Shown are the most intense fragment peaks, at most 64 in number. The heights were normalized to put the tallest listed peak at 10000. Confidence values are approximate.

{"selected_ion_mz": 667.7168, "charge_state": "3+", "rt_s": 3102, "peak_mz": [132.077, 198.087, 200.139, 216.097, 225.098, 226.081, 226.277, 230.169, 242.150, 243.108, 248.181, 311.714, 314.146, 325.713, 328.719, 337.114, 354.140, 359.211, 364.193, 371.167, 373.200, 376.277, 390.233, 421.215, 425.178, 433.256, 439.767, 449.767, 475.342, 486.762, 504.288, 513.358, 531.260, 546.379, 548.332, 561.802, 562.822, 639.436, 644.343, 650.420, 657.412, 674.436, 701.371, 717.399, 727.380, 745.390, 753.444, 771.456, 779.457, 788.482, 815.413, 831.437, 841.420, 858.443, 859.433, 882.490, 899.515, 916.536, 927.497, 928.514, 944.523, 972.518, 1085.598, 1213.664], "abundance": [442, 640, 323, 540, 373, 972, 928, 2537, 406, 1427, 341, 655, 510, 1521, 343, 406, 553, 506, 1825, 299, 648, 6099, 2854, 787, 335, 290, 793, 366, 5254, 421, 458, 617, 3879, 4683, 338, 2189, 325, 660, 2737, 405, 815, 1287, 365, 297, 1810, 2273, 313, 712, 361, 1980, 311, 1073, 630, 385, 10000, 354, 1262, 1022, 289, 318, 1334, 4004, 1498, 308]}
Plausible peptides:
1) [+229.1629]-EGDLTNLLQNQAVK[+229.1629]: 99%
Chemical formula: C81[13C]8H151N21[15N]2O28 | Theoretical neutral mass: 2000.1308 Da | Precursor mass error: -1.1 ppm | Explained intensity: 72% | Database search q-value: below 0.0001 | Observed mass: 2000.129 Da | Order not fixed by the main ion series: G2-D3
Annotated peaks: y1+ = 376.277 | y2+ = 475.342 | y3+ = 546.379 | y4+ = 674.436 | y5+ = 788.482 | y6+ = 916.536 | b1+ = 359.211 | b3+ = 531.260 | b4+ = 644.343 | b5+ = 745.390 | b6+ = 859.433 | b7+ = 972.518 | b8+ = 1085.598 | b9+ = 1213.664 | y4-NH3+ = 657.412 | y5-NH3+ = 771.456 | y6-NH3+ = 899.515 | b5-H2O+ = 727.380 | b6-H2O+ = 841.420 | a5+ = 717.399 | a6+ = 831.437 | a7+ = 944.523 | internal-TN-H2O = 198.087 | internal-TN = 216.097 | internal-LQ = 242.150 | internal-QN = 243.108 | internal-NQA = 314.146 | internal-QNQ = 371.167 | cleaved tag = 230.169

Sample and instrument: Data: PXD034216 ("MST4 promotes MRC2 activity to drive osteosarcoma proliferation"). This one is from Homo sapiens. Proteins were digested with trypsin. Peptides were fragmented with HCD and the spectra were recorded on Orbitrap Fusion.